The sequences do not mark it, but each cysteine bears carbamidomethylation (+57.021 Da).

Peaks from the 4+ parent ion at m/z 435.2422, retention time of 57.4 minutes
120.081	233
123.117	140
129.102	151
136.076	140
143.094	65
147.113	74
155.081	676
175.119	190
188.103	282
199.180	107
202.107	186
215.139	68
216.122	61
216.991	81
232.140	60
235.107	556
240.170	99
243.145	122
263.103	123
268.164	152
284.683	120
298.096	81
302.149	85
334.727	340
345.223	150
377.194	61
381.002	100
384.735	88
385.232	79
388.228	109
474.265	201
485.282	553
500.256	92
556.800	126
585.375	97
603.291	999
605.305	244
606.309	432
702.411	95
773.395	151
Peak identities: 175.119 [y1 +R], 388.228 [y3 +VN], 485.282 [y4 +P], 243.145 [y4^2+], 199.180 [a2], 136.076 [imm(Y)]
Candidate sequences:
1. ILCHPLKDYLPVNR (confidence 60%)
Precursor neutral mass: 1736.940 Da

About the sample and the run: Cleavage enzyme: trypsin. The mass spectrometer used was Q Exactive HF-X, with HCD as the fragmentation method.